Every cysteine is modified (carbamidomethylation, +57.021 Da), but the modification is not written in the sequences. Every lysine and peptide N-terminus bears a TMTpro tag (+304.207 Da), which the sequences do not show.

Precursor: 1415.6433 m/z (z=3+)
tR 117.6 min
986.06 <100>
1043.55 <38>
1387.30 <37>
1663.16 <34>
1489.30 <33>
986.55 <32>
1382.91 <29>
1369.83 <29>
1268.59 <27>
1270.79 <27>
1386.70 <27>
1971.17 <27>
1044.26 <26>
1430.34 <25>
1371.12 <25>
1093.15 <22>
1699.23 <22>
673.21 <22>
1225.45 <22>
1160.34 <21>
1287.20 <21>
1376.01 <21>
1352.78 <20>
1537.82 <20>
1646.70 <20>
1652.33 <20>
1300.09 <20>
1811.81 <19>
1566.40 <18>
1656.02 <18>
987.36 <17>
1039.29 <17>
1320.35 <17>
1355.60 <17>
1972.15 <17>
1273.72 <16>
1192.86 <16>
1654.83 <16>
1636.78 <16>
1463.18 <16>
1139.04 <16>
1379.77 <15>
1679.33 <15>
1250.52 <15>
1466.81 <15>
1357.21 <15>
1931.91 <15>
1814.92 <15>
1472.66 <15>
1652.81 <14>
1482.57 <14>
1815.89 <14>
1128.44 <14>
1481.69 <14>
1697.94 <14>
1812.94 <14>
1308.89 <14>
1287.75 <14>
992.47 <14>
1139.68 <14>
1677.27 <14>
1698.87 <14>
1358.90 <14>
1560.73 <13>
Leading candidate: EASECEEEGFSICVEVN[Deamidated]GKEQTMSECEAGALR
Confidence: tentative, 40%
Competing matches: other - tentative, 60%
Fragment matches:
* 986.06 = y15++
* 992.47 = y9 or b6-H2O
* 1043.55 = y16++
* 1093.15 = y17++
* 1139.68 = b7
* 1268.59 = b8
* 1287.20 = y20++
* 1352.78 = y12
* 1382.91 = b19++
* 1387.30 = y22++
* 1472.66 = b10
* 1481.69 = y13
* 1482.57 = y13 13C
* 1489.30 = y24++
* 1654.83 = b12-H2O
* 1656.02 = b12-H2O 13C
* 1814.92 = b13-H2O
* 1815.89 = b13-H2O 13C
* 1931.91 = b14
* 1971.17 = y15
* 1972.15 = y15 13C

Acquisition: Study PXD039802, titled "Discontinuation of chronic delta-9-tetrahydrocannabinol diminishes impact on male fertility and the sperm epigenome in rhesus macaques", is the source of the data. Sampled organism(s): Macaca mulatta. The sample: run type: fraction series; material: seminal fluid; mixed conditions: pre-THC, moderate THC, heavy THC and post-discontinuation samples plus pooled reference. Proteins were subjected to digestion with trypsin. MS/MS acquired on Orbitrap Fusion. Fragment tolerance: 0.5 m/z.